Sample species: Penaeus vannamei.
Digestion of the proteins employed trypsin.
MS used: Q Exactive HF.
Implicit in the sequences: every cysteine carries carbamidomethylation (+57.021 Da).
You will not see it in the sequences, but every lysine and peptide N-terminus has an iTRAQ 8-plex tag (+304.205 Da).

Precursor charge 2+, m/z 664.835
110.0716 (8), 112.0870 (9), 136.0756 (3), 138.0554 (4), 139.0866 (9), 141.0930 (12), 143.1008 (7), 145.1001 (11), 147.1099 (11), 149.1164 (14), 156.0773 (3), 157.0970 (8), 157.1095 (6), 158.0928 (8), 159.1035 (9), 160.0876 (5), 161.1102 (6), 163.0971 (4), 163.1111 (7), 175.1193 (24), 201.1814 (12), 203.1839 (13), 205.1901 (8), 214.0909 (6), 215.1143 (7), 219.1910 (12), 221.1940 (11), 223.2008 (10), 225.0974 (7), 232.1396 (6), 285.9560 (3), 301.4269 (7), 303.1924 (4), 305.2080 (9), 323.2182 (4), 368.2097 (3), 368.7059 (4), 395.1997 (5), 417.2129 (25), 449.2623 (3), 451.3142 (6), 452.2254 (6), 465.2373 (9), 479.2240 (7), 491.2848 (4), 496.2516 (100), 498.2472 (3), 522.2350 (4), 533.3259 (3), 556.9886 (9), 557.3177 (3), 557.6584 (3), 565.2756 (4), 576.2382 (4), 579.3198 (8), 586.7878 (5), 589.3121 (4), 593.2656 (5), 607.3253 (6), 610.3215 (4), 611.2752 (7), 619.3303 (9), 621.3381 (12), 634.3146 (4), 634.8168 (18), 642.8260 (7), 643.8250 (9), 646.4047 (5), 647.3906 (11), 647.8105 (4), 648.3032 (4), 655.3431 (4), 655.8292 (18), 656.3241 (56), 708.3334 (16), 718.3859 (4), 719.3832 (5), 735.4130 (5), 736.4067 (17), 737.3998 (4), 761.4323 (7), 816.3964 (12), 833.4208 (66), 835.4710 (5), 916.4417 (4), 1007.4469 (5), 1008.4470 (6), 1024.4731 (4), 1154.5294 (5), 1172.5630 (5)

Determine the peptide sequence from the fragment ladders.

Precursor neutral mass is 1327.655 Da (m/z 664.835, charge state 2+).

y ions read from the C-terminal end; the starting point is water plus a proton (19.018):
y1 175.1193: +156.1015 = R
y2 232.1396: +57.0203 = G
y3 395.1997: +163.0601 = Y
y4 496.2516: +101.0519 = T
y5 611.2752: +115.0236 = tentatively D
y6 708.3334: +97.0582 = P
Delta (MH+ - last y): 620.33 = possibly C(+57.02) + R, after taking off the terminal +304.21

Series: b; read from: N-terminus; start: a proton (1.007):
b1 465.2373: +464.2300 = C(+57.02) with the terminal +304.21
b2 621.3381: +156.1008 = R
b3 718.3859: +97.0478 = P
b4 833.4208: +115.0349 = tentatively D

That gives CRP<115.0349>TYGR; these steps do not settle the rest.

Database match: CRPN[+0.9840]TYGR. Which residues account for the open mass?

115.0349 Da is N[+0.9840], whose residues add up to 115.027.
Whole peptide: calculated 1327.661 Da, measured 1327.655.

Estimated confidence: almost certain
Explained peaks:
ion	m/z
imm. R-NH3	112.0870
imm. Y	136.0756
y1-H2O+	157.1095
y1-NH3+	158.0928
y1+	175.1193
y2-NH3+	215.1143
y2+	232.1396
y3+	395.1997
b4++	417.2129
b1+	465.2373
y4-NH3+	479.2240
y4+	496.2516
y5-H2O+	593.2656
y5+	611.2752
b2+	621.3381
prec-H2O++	655.8292
prec-NH3++	656.3241
y6+	708.3334
b3+	718.3859
b4-NH3+	816.3964
b4+	833.4208
b5-H2O+	916.4417
b7+	1154.5294